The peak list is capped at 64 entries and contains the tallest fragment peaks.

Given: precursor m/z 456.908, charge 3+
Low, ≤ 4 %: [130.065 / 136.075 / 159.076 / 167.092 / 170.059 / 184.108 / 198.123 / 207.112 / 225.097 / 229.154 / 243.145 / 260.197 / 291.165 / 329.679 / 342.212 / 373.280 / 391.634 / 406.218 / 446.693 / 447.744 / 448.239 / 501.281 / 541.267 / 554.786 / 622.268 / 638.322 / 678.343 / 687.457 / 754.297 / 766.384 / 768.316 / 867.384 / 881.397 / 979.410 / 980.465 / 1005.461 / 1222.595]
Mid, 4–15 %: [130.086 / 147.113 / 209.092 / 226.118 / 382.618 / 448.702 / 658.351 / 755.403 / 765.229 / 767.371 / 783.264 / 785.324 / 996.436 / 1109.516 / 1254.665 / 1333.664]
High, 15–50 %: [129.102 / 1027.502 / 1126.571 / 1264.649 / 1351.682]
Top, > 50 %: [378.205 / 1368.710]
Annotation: 147.113 y1 +K; 260.197 y2 +L; 373.280 y3 +I; 406.218 y6^2 +EH[+57.0215]D; 1027.502 y8 +SE; 1126.571 y9 +V; 1254.665 y10 +K; 243.145 b2 +NK; 342.212 b3 +V; 996.436 b8; 1109.516 b9 +I; 1222.595 b10 +L; 129.102 y1-H2O; 130.086 y1-NH3; 554.786 y9-H2O^2; 226.118 b2-NH3; 979.410 b8-NH3; 1368.710 precursor
Proposed sequence: NKVSEEH[+57.0215]DILK 50% or NKVSEE[+57.0215]HDILK 20%

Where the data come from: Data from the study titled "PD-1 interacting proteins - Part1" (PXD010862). The material is from Mus musculus. Recorded for this sample: material: CD4+ effector T cells; extract: Strep-Tactin affinity purification of PD-1 complexes. enzyme=trypsin. Source instrument: Orbitrap Fusion Lumos. These are deconvoluted peaks, so an ion of higher charge, the precursor included, can appear at its 1+ m/z.